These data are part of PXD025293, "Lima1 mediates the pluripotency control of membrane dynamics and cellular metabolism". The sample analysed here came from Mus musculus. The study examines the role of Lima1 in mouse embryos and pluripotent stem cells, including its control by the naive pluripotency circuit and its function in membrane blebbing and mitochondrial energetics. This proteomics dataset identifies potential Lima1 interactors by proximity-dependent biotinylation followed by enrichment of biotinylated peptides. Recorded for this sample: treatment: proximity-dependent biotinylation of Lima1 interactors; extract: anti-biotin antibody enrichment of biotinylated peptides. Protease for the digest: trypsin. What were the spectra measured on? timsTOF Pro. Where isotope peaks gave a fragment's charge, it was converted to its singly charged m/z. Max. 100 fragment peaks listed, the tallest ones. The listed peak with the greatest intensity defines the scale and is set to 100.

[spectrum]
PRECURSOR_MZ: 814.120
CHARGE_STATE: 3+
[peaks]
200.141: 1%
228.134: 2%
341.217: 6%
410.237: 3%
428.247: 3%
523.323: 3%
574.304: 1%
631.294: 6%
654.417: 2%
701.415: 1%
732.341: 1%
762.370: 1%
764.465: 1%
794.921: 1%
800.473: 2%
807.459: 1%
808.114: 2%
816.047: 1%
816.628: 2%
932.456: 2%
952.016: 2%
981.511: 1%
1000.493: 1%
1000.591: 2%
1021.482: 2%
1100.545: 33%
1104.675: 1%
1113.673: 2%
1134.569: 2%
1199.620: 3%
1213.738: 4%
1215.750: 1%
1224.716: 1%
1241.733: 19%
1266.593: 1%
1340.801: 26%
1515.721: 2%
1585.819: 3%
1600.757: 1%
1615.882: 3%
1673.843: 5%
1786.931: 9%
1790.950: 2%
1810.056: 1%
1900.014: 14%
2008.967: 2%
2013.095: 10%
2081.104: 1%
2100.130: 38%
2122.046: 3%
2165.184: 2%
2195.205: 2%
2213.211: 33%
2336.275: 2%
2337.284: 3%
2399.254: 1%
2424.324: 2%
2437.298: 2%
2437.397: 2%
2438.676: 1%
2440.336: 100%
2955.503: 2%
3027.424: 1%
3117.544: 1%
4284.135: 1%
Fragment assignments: 631.294 = y5+, 732.341 = y6+ +T, 932.456 = y8+ +SI, 1100.545 = y10+ +PA, 1199.620 = y11+ +V, 1673.843 = y15+, 1786.931 = y16+ +L, 1900.014 = y17+ +I, 2013.095 = y18+ +I, 2100.130 = y19+ +S, 2213.211 = y20+ +L, 228.134 = b2+ +NL, 341.217 = b3+ +L, 428.247 = b4+ +S, 654.417 = b6+ +II, 1104.675 = b10+, 1241.733 = b11+ +H, 1340.801 = b12+ +V, 1810.056 = b17+, 2165.184 = b20+ +PEE, 2195.205 = y20-H2O+, 410.237 = b4-H2O+, 523.323 = b5-H2O+, 1224.716 = b11-NH3+, 200.141 = a2+, 1213.738 = a11+, 808.114 = precursor-H2O+++, 2440.336 = precursor+
Rank 1: NLLSIILSHIHVPASITPEEEK (0.99)
Mods: none
Intensity explained: 84%
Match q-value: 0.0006
Protein: PRAME like 13 (Pramel13, Q9D2F1)
Location: 236-257
Protein's organism: Mus musculus
Stretches of unproven order: N1-L2, S8-I10, P13-A14, S15-I16, P18-E20, E21-K22